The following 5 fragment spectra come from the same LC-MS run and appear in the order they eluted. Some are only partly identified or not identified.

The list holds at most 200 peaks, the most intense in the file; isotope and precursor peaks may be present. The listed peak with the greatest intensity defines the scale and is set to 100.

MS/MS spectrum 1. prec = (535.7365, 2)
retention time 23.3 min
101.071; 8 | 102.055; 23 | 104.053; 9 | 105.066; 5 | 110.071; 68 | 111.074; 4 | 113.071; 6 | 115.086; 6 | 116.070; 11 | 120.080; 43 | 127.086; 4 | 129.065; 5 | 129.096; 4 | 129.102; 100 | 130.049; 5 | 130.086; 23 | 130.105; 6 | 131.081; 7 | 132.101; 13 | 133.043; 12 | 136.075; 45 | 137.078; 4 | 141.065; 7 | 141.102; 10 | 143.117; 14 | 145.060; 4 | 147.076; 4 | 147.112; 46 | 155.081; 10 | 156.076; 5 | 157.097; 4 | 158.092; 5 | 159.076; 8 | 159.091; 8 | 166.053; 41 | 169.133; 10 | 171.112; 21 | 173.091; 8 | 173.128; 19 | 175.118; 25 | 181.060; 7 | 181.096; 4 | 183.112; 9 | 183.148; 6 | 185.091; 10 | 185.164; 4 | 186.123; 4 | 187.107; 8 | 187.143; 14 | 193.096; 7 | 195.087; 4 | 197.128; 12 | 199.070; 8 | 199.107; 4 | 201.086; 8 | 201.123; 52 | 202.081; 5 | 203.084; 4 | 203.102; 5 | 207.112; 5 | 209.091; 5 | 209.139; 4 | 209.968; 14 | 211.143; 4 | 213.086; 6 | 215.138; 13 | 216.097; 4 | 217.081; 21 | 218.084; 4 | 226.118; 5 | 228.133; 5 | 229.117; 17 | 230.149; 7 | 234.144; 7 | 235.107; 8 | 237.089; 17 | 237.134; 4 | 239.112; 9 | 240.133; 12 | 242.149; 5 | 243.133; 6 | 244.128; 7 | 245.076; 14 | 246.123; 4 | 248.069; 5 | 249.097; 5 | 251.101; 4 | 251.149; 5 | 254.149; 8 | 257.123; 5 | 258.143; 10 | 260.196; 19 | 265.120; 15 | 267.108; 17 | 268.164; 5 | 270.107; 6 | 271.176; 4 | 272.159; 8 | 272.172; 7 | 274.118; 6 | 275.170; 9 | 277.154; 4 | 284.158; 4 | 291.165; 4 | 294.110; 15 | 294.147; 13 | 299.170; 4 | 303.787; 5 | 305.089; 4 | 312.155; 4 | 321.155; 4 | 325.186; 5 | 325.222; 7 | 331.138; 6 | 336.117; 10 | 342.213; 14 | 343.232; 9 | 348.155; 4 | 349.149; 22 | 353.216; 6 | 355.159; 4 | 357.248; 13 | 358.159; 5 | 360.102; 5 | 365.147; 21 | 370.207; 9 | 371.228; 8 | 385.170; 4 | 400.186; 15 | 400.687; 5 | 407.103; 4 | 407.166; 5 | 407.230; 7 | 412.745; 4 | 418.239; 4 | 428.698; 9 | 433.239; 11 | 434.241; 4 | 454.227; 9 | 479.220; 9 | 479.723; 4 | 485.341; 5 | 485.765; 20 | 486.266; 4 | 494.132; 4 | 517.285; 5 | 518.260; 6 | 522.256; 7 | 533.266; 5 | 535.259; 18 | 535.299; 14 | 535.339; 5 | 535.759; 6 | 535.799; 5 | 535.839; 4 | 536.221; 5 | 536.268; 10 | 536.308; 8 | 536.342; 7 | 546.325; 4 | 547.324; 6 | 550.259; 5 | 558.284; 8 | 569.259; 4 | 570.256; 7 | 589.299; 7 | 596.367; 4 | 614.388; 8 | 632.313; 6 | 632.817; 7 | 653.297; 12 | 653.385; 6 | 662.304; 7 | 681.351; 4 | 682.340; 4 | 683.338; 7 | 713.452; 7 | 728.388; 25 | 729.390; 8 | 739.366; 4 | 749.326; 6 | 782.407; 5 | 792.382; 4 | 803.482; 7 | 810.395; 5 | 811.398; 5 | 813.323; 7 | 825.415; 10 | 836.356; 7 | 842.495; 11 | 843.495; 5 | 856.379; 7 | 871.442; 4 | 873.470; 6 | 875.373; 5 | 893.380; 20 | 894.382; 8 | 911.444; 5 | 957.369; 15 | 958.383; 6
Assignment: LGSC(cam)MDIM(ox)K (prob. 90%)
Modifications: carbamidomethylation on C4 and oxidation on M8
Monoisotopic mass: 1069.4606 Da
Precursor mass error: -2.0 ppm
Explained intensity: 19%
Termini: one end was not made by the enzyme
Residues whose order the peaks leave open: L1-G2
Fragment matches:
m/z 104.053: immonium M
m/z 129.102: y1-H2O
m/z 130.086: y1-NH3
m/z 130.105: y1-H2O iso1
m/z 133.043: immonium C(cam)
m/z 143.117: a2
m/z 147.112: y1
m/z 171.112: b2
m/z 230.149: a3
m/z 240.133: b3-H2O
m/z 258.143: b3
m/z 294.147: y2
m/z 343.232: y3-CH4SO
m/z 407.166: y6^2+
m/z 407.230: y3
m/z 522.256: y4
m/z 589.299: y5-CH4SO
m/z 653.297: y5
m/z 749.326: y6-CH4SO
m/z 813.323: y6
m/z 836.356: y7-CH4SO
m/z 893.380: y8-CH4SO
m/z 894.382: y8-CH4SO iso1

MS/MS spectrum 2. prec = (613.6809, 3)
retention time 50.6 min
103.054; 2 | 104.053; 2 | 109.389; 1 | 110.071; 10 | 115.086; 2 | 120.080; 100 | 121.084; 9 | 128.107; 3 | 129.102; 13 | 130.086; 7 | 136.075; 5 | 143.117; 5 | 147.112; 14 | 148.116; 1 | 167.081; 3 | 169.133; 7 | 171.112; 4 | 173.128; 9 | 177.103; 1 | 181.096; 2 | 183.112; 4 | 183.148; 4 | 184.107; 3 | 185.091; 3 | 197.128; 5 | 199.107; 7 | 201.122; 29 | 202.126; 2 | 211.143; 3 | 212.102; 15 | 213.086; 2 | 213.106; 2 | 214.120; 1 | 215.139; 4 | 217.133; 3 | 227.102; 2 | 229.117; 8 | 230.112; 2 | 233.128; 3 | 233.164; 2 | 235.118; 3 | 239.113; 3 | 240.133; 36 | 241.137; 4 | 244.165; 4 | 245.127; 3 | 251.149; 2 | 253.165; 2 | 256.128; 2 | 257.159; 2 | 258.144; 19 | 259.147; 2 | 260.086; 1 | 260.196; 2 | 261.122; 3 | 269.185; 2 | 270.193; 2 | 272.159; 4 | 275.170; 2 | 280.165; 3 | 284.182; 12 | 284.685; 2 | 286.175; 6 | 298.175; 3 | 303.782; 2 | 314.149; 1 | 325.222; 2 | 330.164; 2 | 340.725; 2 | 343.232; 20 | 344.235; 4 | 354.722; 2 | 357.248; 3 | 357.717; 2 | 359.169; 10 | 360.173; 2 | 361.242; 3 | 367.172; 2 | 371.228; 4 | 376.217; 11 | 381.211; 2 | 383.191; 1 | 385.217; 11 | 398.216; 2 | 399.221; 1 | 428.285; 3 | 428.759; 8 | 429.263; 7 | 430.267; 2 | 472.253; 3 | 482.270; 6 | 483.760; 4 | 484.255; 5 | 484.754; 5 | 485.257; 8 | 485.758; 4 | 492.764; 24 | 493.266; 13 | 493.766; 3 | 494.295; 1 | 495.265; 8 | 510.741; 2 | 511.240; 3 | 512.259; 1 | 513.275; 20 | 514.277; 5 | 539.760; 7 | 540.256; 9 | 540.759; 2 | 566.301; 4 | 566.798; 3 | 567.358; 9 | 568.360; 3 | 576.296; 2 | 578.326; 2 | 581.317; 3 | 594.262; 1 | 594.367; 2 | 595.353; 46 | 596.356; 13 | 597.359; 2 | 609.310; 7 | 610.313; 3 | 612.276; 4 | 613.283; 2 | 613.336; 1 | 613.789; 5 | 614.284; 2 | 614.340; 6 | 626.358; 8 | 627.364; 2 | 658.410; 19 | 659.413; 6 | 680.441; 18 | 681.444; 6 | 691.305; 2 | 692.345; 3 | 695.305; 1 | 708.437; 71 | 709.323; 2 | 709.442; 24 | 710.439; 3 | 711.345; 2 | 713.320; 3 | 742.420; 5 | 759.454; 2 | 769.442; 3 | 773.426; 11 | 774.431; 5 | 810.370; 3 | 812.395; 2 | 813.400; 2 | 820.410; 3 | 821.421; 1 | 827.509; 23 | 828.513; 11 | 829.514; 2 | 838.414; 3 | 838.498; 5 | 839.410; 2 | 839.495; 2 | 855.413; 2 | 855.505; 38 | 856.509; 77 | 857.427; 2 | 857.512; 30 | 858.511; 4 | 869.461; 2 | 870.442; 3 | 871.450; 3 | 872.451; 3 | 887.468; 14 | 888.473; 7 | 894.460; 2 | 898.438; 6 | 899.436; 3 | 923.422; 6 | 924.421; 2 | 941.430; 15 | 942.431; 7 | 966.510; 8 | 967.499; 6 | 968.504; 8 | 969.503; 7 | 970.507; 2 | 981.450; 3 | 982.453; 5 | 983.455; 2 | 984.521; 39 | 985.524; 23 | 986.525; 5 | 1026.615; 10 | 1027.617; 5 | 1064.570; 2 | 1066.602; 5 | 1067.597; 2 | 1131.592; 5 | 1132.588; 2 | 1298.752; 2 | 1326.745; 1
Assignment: not identified

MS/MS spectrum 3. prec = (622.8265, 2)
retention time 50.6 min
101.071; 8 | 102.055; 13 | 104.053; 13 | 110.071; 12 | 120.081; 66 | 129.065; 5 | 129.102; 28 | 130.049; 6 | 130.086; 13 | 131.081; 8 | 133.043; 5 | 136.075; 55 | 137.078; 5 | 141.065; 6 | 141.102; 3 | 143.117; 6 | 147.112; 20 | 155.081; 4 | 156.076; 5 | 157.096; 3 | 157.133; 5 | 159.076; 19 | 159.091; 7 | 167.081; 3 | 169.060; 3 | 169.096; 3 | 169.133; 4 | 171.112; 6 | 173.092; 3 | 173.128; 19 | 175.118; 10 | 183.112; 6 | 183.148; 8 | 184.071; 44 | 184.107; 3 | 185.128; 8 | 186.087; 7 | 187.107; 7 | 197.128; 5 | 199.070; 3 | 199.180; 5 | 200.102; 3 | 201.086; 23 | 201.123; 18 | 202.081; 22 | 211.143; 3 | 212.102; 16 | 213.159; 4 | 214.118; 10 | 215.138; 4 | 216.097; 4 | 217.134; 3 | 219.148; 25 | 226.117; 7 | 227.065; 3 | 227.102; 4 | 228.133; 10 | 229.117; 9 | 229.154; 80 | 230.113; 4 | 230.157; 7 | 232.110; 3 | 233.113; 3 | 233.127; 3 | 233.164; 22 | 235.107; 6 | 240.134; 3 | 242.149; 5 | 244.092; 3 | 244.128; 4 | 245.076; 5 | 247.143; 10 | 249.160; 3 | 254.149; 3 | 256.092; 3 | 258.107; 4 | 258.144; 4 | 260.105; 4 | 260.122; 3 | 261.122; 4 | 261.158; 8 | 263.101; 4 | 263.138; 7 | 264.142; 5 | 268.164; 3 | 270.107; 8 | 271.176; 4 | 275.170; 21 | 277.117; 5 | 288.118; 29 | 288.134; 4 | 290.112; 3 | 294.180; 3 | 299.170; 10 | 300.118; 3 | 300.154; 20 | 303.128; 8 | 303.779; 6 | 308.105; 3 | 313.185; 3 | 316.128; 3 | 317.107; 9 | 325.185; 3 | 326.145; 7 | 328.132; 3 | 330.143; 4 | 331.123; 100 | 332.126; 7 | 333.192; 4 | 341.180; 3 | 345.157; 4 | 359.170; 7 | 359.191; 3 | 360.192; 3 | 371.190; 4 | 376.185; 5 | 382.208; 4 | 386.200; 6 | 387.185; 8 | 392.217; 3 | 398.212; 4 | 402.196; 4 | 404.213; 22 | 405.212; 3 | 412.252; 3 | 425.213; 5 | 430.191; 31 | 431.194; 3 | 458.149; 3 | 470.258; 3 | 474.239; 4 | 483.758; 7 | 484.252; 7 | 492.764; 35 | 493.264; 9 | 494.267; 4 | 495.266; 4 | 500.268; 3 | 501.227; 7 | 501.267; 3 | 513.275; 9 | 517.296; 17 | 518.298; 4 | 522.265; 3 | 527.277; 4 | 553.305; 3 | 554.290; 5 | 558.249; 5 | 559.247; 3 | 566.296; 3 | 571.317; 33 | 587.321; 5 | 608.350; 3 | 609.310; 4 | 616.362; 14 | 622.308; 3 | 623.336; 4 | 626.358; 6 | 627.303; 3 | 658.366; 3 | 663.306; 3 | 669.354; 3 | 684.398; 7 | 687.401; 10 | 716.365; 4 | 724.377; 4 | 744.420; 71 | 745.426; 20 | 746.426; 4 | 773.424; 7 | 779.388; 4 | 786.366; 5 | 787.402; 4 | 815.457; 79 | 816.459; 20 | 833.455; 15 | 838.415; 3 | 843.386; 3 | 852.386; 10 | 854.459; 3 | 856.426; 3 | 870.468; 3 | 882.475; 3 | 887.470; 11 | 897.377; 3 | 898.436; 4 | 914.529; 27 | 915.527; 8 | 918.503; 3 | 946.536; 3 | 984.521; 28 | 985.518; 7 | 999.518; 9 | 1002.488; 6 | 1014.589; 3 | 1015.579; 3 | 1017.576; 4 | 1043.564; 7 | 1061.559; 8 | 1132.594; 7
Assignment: (carb)-SAEVAGAVIEGAK (prob. 90%)
Modifications: carbamylation on the N-terminus
Monoisotopic mass: 1243.6408 Da
Precursor mass error: -1.9 ppm
Explained intensity: 39%
Residues whose order the peaks leave open: S1-A2, G11-A12
Fragment matches:
m/z 102.055: immonium E
m/z 129.102: y1-H2O
m/z 130.086: y1-NH3
m/z 147.112: y1
m/z 184.071: b2-H2O
m/z 200.102: internal AGA
m/z 201.123: y2-NH3
m/z 202.081: b2
m/z 228.133: internal VAG
m/z 258.107: internal EGA
m/z 258.144: y3-NH3
m/z 275.170: y3
m/z 299.170: internal VAGA
m/z 300.154: internal AEV
m/z 303.128: a3
m/z 331.123: b3
m/z 332.126: b3 iso1
m/z 371.190: internal AEVA
m/z 386.200: y4-H2O
m/z 387.185: y4-NH3
m/z 402.196: a4
m/z 404.213: y4
m/z 405.212: y4 iso1
m/z 430.191: b4
m/z 431.194: b4 iso1
m/z 500.268: y5-NH3
m/z 501.227: b5
m/z 517.296: y5
m/z 518.298: y5 iso1
m/z 558.249: b6
m/z 559.247: b6 iso1
m/z 616.362: y6
m/z 687.401: y7
m/z 744.420: y8
m/z 745.426: y8 iso1
m/z 746.426: y8 iso2
m/z 815.457: y9
m/z 816.459: y9 iso1
m/z 914.529: y10
m/z 915.527: y10 iso1
m/z 1043.564: y11

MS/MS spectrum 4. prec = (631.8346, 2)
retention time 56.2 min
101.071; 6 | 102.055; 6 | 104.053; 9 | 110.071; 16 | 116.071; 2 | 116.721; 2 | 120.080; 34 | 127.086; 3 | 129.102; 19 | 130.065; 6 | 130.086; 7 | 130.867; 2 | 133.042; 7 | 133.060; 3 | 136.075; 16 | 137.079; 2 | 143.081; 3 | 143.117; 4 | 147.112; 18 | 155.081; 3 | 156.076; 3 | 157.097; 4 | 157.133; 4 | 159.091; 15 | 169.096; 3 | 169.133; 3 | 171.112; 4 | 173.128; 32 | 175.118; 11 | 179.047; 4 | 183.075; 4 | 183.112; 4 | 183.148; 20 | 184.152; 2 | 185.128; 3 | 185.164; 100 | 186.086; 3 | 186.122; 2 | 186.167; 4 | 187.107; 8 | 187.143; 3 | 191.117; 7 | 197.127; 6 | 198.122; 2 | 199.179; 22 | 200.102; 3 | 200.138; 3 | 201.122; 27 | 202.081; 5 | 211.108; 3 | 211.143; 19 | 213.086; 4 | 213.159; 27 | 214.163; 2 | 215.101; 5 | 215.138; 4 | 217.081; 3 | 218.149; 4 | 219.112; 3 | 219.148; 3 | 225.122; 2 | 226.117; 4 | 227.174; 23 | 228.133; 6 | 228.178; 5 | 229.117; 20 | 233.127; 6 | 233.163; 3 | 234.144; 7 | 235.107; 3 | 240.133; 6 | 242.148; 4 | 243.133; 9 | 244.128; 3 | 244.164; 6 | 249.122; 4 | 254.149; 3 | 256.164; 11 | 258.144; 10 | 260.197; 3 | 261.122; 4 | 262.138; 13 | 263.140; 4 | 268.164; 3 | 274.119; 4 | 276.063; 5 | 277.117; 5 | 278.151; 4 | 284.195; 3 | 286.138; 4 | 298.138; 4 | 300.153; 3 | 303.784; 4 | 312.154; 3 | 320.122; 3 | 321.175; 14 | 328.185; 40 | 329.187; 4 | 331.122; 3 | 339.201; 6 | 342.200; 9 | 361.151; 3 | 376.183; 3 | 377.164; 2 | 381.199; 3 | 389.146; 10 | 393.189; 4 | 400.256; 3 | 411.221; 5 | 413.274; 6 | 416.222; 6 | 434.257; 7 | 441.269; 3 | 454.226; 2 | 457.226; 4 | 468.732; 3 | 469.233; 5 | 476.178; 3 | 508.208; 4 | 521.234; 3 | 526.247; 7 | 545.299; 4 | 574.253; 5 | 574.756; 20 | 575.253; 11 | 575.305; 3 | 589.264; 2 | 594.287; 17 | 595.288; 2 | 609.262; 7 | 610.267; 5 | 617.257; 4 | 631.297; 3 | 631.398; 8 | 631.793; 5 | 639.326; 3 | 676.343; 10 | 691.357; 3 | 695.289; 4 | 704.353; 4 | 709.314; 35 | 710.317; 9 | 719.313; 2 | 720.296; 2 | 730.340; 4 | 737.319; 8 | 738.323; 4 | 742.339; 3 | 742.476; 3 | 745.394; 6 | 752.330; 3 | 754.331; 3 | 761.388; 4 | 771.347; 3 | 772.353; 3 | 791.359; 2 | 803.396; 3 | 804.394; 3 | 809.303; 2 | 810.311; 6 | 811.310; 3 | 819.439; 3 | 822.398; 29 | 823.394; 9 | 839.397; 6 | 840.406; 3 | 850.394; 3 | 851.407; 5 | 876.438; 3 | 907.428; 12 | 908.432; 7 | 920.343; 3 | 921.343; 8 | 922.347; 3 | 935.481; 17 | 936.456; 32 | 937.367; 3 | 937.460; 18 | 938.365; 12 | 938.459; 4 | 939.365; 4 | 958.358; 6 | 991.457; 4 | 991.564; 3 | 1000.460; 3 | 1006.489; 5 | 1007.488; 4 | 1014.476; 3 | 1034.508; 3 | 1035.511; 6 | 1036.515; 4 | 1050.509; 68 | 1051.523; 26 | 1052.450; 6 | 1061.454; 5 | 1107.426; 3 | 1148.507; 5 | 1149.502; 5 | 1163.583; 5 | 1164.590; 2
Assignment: VIDLIDC(cam)ISSK (prob. 99%)
Modifications: carbamidomethylation on C7
Monoisotopic mass: 1261.6588 Da
Precursor mass error: -3.3 ppm
Explained intensity: 32%
Termini: one end was not made by the enzyme
Residues whose order the peaks leave open: none
Fragment matches:
m/z 129.102: y1-H2O
m/z 130.086: y1-NH3
m/z 133.042: immonium C(cam)
m/z 147.112: y1
m/z 185.164: a2
m/z 186.167: a2 iso1
m/z 213.159: b2
m/z 214.163: b2 iso1
m/z 234.144: y2
m/z 321.175: y3
m/z 328.185: b3
m/z 329.187: b3 iso1
m/z 342.200: internal IDL
m/z 361.151: internal C(cam)IS
m/z 389.146: internal IDC(cam)
m/z 413.274: a4
m/z 434.257: y4
m/z 441.269: b4
m/z 457.226: internal DLID
m/z 476.178: internal DC(cam)IS
m/z 594.287: y5
m/z 595.288: y5 iso1
m/z 709.314: y6
m/z 710.317: y6 iso1
m/z 822.398: y7
m/z 935.481: y8
m/z 1050.509: y9
m/z 1163.583: y10
m/z 1164.590: y10 iso1

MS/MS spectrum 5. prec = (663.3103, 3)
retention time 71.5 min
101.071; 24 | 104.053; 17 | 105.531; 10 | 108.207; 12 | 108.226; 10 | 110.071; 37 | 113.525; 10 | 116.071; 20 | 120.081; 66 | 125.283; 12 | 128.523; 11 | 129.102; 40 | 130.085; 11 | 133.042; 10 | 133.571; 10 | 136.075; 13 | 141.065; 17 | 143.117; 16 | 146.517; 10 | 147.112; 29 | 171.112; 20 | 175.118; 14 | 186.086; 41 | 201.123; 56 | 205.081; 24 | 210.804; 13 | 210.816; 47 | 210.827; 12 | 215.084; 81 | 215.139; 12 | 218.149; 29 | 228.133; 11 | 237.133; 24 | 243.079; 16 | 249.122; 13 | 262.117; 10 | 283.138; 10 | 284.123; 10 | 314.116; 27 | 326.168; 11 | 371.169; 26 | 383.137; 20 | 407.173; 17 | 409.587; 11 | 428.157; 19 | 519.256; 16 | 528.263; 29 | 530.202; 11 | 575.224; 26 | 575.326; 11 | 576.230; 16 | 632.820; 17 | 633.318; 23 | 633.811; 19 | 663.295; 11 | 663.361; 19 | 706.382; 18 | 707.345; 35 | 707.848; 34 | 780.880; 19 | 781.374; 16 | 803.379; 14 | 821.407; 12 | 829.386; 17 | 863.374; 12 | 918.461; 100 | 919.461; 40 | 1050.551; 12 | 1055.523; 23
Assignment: C(pyrocam)VANFMQVHPDFGNGIAK (prob. 75%)
Fragment matches:
m/z 101.071: immonium Q
m/z 104.053: immonium M
m/z 110.071: immonium H
m/z 120.081: immonium F
m/z 129.102: y1-H2O
m/z 130.085: y1-NH3
m/z 143.117: internal VA-CO
m/z 147.112: y1
m/z 171.112: internal VA
m/z 186.086: internal AN
m/z 201.123: y2-NH3
m/z 215.084: a2
m/z 218.149: y2
m/z 228.133: internal QV
m/z 237.133: internal VH
m/z 243.079: b2
m/z 262.117: internal NF
m/z 314.116: b3
m/z 407.173: internal FMQ
m/z 428.157: b4
m/z 519.256: y10-H2O^2+
m/z 528.263: y10^2+
m/z 575.224: b5
m/z 576.230: b5 iso1
m/z 632.820: y12-H2O^2+
m/z 633.318: y12-NH3^2+
m/z 706.382: y7
m/z 707.345: y13^2+
m/z 707.848: y13^2+ iso1
m/z 780.880: y14^2+
m/z 821.407: y8
m/z 829.386: y15-NH3^2+
m/z 918.461: y9
m/z 919.461: y9 iso1
m/z 1055.523: y10

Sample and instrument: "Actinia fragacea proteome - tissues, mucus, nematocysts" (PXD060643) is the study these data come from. Sample species: Actinia fragacea. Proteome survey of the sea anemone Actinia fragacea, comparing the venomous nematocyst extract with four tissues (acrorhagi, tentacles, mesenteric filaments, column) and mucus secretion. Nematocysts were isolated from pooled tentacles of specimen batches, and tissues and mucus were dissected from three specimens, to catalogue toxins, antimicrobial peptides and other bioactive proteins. Sample details: extract: SDT buffer protein extract, trypsin digest. Digestion of the proteins employed trypsin. Acquisition details: instrument Q Exactive HF, fragmentation HCD.